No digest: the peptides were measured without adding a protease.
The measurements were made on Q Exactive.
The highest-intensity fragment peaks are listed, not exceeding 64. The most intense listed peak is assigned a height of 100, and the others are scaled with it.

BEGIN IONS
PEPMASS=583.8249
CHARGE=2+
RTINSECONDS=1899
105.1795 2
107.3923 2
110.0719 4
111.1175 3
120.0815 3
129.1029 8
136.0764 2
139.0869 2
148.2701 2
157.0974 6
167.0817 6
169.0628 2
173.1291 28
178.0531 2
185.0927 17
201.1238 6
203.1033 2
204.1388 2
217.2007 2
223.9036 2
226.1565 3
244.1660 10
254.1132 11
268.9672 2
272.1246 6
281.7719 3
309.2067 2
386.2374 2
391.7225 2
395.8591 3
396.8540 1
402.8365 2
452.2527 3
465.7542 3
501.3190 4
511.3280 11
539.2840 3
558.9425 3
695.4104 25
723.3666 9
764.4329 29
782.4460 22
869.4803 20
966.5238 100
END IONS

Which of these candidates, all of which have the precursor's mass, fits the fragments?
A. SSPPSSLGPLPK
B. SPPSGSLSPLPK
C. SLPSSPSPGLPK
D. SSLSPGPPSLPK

SLPSSPSPGLPK, candidate C. Tally of matched b and y ions: 3 for A, 2 for B, 8 for C and 3 for D.

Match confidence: 99%
Identified fragments:
m/z 129.1029: y1-H2O+
m/z 157.0974: int PS-CO
m/z 167.0817: int PS-H2O
m/z 173.1291: a2+
m/z 185.0927: int PS
m/z 201.1238: b2+
m/z 226.1565: y2-H2O+
m/z 244.1660: y2+
m/z 254.1132: int PSS-H2O
m/z 272.1246: int PSS
m/z 391.7225: y8++
m/z 452.2527: int PSPGL
m/z 511.3280: y5+
m/z 695.4104: y7+
m/z 764.4329: y8-H2O+
m/z 782.4460: y8+
m/z 869.4803: y9+
m/z 966.5238: y10+